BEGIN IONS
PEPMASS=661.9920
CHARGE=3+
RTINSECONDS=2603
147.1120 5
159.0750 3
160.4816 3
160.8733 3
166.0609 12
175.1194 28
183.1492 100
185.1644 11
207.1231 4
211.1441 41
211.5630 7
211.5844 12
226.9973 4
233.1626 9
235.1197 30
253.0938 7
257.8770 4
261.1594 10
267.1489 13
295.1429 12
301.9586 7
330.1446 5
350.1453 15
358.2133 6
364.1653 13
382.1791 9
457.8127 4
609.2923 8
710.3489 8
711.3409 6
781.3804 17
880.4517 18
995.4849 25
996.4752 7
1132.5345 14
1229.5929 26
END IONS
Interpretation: PLFFSYPHDVATYGVDR [secure]
PTMs: none
Formula: C94H130N22O26
Calculated monoisotopic mass: 1982.9527 Da
Error: +0.8 ppm
Intensity explained: 81%
Backbone bonds with an ion: 10 of 16
Order not shown by the fragments: P1-L2, F4-Y6, Y13-D16
What each peak is: 175.1194 (y1), 183.1492 (a2), 207.1231 (int(PH-CO)), 211.1441 (b2), 233.1626 (int(LF-CO)), 235.1197 (int(PH)), 253.0938 (int(HD)), 261.1594 (int(LF)), 267.1489 (int(FF-CO)), 295.1429 (int(FF)), 350.1453 (int(PHD)), 358.2133 (b3), 364.1653 (int(FFS-H2O)), 382.1791 (int(FFS)), 609.2923 (y5), 710.3489 (y6), 781.3804 (y7), 880.4517 (y8), 995.4849 (y9), 1132.5345 (y10), 1229.5929 (y11)

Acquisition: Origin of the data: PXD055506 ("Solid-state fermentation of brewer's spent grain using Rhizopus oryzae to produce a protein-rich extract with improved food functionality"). Organisms in this study: Hordeum vulgare and Rhizopus arrhizus. Sample details: treatment: solid-state fermentation with Rhizopus oryzae. Protein cleavage by trypsin. Acquisition: HCD on Q Exactive HF.